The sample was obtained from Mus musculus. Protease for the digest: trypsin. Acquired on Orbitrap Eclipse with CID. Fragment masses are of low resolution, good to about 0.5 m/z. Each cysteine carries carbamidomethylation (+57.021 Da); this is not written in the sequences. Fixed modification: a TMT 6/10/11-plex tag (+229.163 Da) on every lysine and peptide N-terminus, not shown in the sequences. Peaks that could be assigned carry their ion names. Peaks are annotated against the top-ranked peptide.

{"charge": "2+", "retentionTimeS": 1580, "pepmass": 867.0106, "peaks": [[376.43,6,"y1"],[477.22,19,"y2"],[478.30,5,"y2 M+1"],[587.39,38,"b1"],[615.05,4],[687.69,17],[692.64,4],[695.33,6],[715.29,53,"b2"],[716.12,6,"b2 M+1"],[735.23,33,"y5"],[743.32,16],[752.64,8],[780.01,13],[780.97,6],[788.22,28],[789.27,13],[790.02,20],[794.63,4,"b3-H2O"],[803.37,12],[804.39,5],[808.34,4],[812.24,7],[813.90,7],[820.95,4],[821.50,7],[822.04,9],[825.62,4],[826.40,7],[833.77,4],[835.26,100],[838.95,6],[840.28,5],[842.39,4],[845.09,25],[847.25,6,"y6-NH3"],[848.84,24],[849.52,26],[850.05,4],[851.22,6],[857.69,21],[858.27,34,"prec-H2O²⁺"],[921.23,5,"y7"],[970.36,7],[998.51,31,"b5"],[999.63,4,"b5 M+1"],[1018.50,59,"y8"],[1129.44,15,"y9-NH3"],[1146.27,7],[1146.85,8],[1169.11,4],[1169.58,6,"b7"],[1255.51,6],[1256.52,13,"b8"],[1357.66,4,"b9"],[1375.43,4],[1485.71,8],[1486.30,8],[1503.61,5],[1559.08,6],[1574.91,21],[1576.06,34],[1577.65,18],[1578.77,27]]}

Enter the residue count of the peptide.
Length: 10 residues.

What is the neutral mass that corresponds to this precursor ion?
1732.007 Da, obtained as 2 × (m/z − 1.00728).

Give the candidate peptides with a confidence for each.
  KQPGEGNSTK (confidence 99%)

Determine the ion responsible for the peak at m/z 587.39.
The signal at m/z 587.39 corresponds to b1, namely the first residue (K), charge 1+.

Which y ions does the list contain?
y1, y2, y5, y7 and y8.